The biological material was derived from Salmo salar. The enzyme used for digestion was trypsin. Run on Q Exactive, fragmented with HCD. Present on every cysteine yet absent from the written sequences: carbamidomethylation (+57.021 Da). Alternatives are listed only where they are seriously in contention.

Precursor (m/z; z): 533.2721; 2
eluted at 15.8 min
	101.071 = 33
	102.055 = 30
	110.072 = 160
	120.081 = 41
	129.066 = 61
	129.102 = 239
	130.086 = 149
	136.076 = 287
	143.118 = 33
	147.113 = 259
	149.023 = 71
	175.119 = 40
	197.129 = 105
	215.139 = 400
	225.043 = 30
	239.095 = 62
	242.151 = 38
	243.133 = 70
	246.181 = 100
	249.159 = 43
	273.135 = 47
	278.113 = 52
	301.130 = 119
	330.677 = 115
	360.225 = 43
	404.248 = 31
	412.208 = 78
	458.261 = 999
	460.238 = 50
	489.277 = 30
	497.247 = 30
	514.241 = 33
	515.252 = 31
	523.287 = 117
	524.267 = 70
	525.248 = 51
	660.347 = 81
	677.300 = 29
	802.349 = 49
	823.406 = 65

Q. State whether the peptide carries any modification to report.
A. No reportable modification.

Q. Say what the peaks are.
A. 147.113 is y1 | 246.181 is y2 | 360.225 is y3 | 523.287 is y4 | 660.347 is y5 | 330.677 is y5(2+) | 823.406 is y6 | 412.208 is y6(2+) | 243.133 is b2 | 129.102 is y1-H2O | 130.086 is y1-NH3 | 460.238 is y7-NH3(2+) | 525.248 is b4-H2O | 802.349 is b6-H2O | 102.055 is a1 | 215.139 is a2 | 524.267 is prec-H2O(2+) | 273.135 is int YH-CO | 278.113 is int YN | 301.130 is int YH | 514.241 is int HYNV | 110.072 is immonium H | 136.076 is immonium Y

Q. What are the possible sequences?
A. EIYHYNVK - 99%